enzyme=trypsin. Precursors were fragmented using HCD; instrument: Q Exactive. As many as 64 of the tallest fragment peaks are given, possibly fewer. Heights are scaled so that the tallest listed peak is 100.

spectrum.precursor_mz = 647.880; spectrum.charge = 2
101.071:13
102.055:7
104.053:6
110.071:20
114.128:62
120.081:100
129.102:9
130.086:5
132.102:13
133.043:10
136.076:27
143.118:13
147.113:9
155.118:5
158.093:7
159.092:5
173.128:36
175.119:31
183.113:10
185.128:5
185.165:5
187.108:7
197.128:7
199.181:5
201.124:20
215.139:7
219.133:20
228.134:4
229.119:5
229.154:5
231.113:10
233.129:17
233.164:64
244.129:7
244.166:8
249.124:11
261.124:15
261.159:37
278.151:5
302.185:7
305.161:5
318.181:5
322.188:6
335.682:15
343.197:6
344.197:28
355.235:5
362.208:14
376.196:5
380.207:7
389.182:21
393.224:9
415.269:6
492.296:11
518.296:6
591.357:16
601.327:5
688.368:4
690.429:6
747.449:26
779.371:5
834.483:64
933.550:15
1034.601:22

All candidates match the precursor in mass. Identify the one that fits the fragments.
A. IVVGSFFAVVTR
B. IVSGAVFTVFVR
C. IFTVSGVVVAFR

C, sequence IFTVSGVVVAFR.

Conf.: 99%
What each peak is: immonium F at 120.08; a2 at 233.16; y8 at 834.48; b2 at 261.16; TV-CO internal at 173.13; y1 at 175.12; b3-H2O at 344.20; y7 at 747.45; y10 at 1034.60; TV internal at 201.12; y5 at 591.36; y9 at 933.55; b3 at 362.21; y4 at 492.30; FT internal at 249.12; FT-H2O internal at 231.11; TV-H2O internal at 183.11; y3 at 393.22; VS internal at 187.11; VSG internal at 244.13; y1-NH3 at 158.09; VSGV internal at 343.20; y6 at 690.43; y2 at 322.19; y2-NH3 at 305.16; VAF internal at 318.18; GVVV internal at 355.24; y3-NH3 at 376.20